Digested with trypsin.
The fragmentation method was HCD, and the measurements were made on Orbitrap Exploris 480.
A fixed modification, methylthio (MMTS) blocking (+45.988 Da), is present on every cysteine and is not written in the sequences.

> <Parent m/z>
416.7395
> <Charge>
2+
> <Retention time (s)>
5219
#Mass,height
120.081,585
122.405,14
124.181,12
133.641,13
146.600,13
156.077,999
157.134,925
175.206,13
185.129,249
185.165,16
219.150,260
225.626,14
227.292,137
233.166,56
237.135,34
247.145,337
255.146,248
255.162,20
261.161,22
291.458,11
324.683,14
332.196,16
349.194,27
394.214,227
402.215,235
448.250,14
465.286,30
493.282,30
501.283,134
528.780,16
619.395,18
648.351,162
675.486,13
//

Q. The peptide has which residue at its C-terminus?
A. The residue is histidine (H).

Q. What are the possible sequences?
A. ALFVFVH - almost certain

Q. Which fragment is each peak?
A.
120.081  immonium F
156.077  y1
157.134  a2
185.129  b2
219.150  int FV-CO
233.166  int LF-CO
237.135  y2-H2O
247.145  int FV
255.146  y2
261.161  int LF
324.683  y5++
332.196  b3
394.214  int FVF
402.215  y3
493.282  int FVFV
501.283  y4
648.351  y5